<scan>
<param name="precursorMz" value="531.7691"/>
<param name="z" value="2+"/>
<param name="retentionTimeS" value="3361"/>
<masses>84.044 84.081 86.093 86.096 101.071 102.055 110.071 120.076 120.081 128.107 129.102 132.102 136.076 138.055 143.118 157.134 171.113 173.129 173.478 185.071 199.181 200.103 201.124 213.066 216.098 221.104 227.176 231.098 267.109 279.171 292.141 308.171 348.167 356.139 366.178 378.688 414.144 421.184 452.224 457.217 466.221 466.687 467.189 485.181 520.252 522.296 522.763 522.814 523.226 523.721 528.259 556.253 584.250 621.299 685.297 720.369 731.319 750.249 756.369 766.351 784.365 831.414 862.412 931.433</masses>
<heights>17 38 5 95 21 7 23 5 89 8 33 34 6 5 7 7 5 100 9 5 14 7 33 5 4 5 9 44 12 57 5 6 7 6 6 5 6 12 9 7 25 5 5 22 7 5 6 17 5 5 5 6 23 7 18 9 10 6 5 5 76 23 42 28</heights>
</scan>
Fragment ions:
132.10 → y1
279.17 → y2
862.41 → y7
201.12 → b2
556.25 → b5
685.30 → b6
784.37 → b7
931.43 → b8
466.22 → b8(2+)
621.30 → b6-64
720.37 → b7-64
766.35 → b7-18
457.22 → b8-18(2+)
173.13 → a2
528.26 → a5
756.37 → a7
522.76 → precursor-18(2+)
143.12 → internal-VA-28
171.11 → internal-VA
267.11 → internal-HE
348.17 → internal-HEV-18
356.14 → internal-AM(+15.99)H
366.18 → internal-HEV
414.14 → internal-M(+15.99)HE
485.18 → internal-AM(+15.99)HE
84.04 → imm E-18
86.10 → imm L/I
102.06 → imm E
110.07 → imm H
120.08 → imm F
First choice: TVAM(+15.99)HEVFL [0.99]
Mods: oxidation on M4 | Formula: C48H75N11O14S | Calculated mass: 1061.5216 Da | Mass error: +2.0 ppm | Bonds covered: 5 of 8 | Observed mass: 1061.524 Da

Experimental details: Origin (species): Homo sapiens. Conditions of this sample: run type: fraction series; strain: SK-N-MC expressing HLA-A*02:01; material: cells; health: Ewing sarcoma; treatment: interferon gamma; dose: 100 IU/mL; time: 24 h; extract: HLA class I peptides (bb7.2 immunoprecipitation); fraction: 5. Which protease was used? None; the peptides were measured undigested. The spectra come from Orbitrap Fusion, and fragmentation was by HCD.